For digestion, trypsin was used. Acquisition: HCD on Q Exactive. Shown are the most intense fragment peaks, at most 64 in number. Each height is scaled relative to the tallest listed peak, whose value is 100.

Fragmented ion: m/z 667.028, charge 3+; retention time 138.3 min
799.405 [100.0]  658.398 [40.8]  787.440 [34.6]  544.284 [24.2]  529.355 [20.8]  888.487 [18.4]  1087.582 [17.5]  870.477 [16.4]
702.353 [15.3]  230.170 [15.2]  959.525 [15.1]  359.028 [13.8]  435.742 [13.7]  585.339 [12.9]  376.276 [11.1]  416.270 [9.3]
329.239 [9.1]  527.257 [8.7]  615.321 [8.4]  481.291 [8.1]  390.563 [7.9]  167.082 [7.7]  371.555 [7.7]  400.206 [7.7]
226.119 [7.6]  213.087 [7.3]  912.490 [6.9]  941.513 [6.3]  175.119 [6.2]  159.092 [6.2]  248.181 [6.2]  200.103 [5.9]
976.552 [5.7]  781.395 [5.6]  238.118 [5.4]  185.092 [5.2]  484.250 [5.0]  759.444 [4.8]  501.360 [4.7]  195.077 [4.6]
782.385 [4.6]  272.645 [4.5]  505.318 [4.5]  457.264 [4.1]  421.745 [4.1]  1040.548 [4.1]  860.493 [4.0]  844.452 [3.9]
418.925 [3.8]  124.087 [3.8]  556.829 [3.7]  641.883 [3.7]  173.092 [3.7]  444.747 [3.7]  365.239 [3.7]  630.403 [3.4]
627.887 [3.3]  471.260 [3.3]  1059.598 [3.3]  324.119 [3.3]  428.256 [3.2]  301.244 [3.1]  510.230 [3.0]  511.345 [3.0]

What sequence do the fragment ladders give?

The neutral mass calculated from the precursor m/z 667.028 and charge 3+ is 1998.062 Da.

In the y series, reading runs from the C-terminus and begins at water plus a proton (19.018):
y1 175.119: +156.101 = R
y ion 544.284: +369.165 = a gap of unknown composition
y ion 615.321: +71.037 = A
y ion 702.353: +87.032 = S
y ion 799.405: +97.052 = P
y ion 912.490: +113.085 = L/I
y ion 1040.548: +128.058 = Q
Spacing between the final y ion and MH+: 958.52 = a gap of unknown composition

Here is the b series, read from the N-terminus and starting from a proton (1.007):
b1 329.239: +328.232 = V with the terminal +229.16
b2 416.270: +87.031 = S
b3 529.355: +113.085 = L/I
b4 658.398: +129.043 = E
b5 787.440: +129.042 = E
b6 888.487: +101.047 = T
b7 959.525: +71.038 = A
b8 1087.582: +128.057 = Q

Partial sequence: [TMT6plex]-VSLEETAQLPSA(369.165 Da)R. Leu and Ile weigh the same, so both are written L.

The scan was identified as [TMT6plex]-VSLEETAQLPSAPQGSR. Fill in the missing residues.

- PQGS: calculated 369.165, observed 369.165
Its calculated mass is 1998.058 Da, and the precursor gives 1998.062.

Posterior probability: 0.99
Fragment matches: 167.082 (int PS-H2O) | 173.092 (int TA) | 175.119 (y1) | 185.092 (int PS) | 200.103 (int AQ) | 226.119 (int PQ) | 230.170 (tag ion) | 272.645 (y5 2+) | 301.244 (a1) | 329.239 (b1) | 400.206 (y8 2+) | 416.270 (b2) | 501.360 (a3) | 511.345 (b3-H2O) | 527.257 (y5-NH3) | 529.355 (b3) | 544.284 (y5) | 615.321 (y6) | 630.403 (a4) | 658.398 (b4) | 702.353 (y7) | 759.444 (a5) | 781.395 (y8-H2O) | 782.385 (y8-NH3) | 787.440 (b5) | 799.405 (y8) | 860.493 (a6) | 870.477 (b6-H2O) | 888.487 (b6) | 912.490 (y9) | 941.513 (b7-H2O) | 959.525 (b7) | 1040.548 (y10) | 1087.582 (b8)